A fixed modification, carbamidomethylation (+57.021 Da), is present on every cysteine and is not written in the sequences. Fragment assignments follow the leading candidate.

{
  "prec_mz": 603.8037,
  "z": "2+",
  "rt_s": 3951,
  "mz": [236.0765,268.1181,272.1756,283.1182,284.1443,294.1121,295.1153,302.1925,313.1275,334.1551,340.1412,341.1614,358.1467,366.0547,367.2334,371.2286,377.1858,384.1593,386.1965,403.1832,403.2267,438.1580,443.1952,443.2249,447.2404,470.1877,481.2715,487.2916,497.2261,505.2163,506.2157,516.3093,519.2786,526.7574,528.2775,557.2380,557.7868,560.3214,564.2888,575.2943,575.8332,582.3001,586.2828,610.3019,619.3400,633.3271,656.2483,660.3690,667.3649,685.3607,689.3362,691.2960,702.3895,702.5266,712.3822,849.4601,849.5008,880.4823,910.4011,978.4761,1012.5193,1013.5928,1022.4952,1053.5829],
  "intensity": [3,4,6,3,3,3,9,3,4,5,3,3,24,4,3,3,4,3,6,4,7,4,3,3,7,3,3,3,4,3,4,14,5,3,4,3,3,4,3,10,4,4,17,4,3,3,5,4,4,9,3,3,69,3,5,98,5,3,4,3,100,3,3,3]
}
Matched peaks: 403.2267: y3 +LDR | 516.3093: y4 +I | 702.3895: y5 +W | 849.4601: y6 +F | 1012.5193: y7 +Y | 575.2943: y8(2+) +H | 358.1467: b3 +GHY | 505.2163: b4 +F | 691.2960: b5 +W | 386.1965: y3-17 | 685.3607: y5-17 | 340.1412: b3-18 | 334.1551: internal FW | 528.2775: internal WILD | 560.3214: internal FWIL | 610.3019: internal YFWI
Best candidate: GHYFWILDR [99%]
Modified residues: none | Elemental formula: C59H79N15O13 | Calculated monoisotopic mass: 1205.5982 Da | Precursor mass error: -4.4 ppm | Bond coverage: 6 of 8 | Residues whose order the peaks leave open: L7-R9

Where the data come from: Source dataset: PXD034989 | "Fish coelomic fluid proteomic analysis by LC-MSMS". The proteins were cleaved with trypsin. The measurements were made on timsTOF Pro.